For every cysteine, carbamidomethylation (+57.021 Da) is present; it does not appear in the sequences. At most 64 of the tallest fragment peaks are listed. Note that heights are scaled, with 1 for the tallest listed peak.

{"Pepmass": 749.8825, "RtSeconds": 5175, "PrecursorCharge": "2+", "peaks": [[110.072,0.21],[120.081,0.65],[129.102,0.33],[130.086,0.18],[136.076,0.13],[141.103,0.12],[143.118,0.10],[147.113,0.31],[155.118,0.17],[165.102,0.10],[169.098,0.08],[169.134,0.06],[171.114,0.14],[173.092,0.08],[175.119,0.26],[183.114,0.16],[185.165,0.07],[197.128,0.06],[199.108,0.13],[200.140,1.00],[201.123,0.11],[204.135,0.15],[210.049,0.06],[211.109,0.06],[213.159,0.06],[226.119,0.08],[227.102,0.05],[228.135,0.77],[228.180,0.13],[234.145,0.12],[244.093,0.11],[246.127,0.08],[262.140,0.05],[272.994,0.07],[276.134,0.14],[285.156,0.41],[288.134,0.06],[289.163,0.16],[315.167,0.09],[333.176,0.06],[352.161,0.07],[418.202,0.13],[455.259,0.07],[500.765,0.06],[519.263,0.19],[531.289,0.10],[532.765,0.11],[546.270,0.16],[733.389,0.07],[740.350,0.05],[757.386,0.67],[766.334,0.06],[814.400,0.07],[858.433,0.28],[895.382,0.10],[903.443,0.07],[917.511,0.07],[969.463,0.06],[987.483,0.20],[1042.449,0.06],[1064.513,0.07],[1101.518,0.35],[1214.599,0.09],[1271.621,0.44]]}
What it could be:
1) NIGLNETPEIENR (very high, 99%)
Modified residues: none; Molecular formula: C62H103N19O24; Calculated mass: 1497.7423 Da; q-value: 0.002; From protein: ATP synthase subunit d, mitochondrial (atp-5, Q17763); Position in protein: 163-175; Neutral mass: 1497.750 Da; Cleavage: one end was not made by the enzyme; Residues the ladder does not order: N1-I2, P8-E9
Marked peaks:
ion	m/z
a2	200.140
b2	228.135
y6	757.386
y11	1271.621
b3	285.156
y9	1101.518
y7	858.433
y1	175.119
y8	987.483
y2	289.163
internal-IG	171.114
internal-TP	199.108
y3	418.202
internal-NE	244.093
y4	531.289
internal-IG-CO	143.118
y10	1214.599
b2-NH3	211.109
y8-H2O	969.463
internal-PE	227.102

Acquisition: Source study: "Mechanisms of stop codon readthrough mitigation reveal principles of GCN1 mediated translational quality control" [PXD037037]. The study's record names Caenorhabditis elegans and Homo sapiens. The protein sample was treated with trypsin for digestion. Peptides were fragmented with HCD and the spectra were recorded on Q Exactive HF.